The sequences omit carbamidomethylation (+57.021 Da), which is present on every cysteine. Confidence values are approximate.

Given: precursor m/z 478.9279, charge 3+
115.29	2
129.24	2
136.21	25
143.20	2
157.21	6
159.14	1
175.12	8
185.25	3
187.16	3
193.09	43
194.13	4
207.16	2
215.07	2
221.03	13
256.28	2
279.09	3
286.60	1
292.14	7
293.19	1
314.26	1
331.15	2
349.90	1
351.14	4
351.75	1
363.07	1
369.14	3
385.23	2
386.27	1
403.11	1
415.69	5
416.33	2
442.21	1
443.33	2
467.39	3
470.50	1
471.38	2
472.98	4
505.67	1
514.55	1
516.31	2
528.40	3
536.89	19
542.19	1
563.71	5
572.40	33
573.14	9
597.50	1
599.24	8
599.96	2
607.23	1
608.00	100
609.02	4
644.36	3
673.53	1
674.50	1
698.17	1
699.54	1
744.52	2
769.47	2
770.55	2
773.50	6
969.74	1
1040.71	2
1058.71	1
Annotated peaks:
y1+	175.12
y4+	572.40
y5++	351.14
y6++	415.69
y8++	536.89
y10++	608.00
b2+	221.03
b3+	292.14
y7-H2O++	471.38
a2+	193.09
y10-H2O++ or y10-NH3++	599.24
parent-H2O+++	472.98
immonium Y	136.21
Proposed sequence: GYAALEEELKRR
Posterior probability: 0.99
Mods: none
Molecular formula: C62H103N19O20
Explained intensity: 71%
Backbone bonds with an ion: 7 of 11
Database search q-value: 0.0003
Protein match: Transcription elongation factor GreA (greA, A0A1S1P4F8)
Protein positions: 12-23
Species: Methylorubrum extorquens
Observed mass: 1433.762 Da
Residues whose order the peaks leave open: G1-Y2, L5-E6, L9-R11

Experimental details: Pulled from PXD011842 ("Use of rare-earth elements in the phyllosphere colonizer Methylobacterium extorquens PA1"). The biological material was derived from Methylorubrum extorquens PA1. Sample details: strain: PA1; material: bacterial cells. Enzyme used for proteolysis: trypsin. Spectra were recorded on Orbitrap Fusion using HCD fragmentation. MS2 resolution: low (0.5 m/z tolerance).